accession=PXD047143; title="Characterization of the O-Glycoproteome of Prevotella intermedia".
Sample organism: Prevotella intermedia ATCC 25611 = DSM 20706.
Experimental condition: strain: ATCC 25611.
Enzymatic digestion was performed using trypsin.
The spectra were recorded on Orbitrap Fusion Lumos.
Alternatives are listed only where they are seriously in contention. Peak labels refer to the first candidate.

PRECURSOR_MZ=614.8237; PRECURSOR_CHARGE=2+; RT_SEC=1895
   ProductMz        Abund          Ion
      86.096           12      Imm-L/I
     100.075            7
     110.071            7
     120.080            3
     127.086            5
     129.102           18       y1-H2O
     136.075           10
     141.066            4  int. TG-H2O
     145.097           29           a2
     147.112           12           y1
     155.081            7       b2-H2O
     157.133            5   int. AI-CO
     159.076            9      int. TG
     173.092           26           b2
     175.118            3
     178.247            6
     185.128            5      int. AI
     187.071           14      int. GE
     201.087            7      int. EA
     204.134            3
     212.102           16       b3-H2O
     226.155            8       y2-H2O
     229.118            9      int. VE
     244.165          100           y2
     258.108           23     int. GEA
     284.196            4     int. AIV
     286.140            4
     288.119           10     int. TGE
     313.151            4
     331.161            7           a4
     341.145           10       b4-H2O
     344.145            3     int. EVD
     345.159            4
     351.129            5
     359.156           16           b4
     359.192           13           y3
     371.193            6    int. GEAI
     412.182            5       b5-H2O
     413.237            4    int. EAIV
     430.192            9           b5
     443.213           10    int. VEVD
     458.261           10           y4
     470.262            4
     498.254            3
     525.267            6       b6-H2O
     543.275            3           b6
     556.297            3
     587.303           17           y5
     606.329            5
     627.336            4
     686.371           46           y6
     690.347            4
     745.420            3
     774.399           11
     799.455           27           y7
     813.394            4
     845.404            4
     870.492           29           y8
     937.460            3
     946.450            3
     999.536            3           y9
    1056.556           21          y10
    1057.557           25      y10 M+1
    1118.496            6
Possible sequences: {"ATGEAIVEVDPK": "99%"}
PTMs: none
Molecular formula: C53H89N13O20
Monoisotopic mass: 1227.6347 Da
Matched intensity: 83%
Cleavages seen: 10 of 11
Observed mass: 1227.633 Da
Stretches of unproven order: A1-T2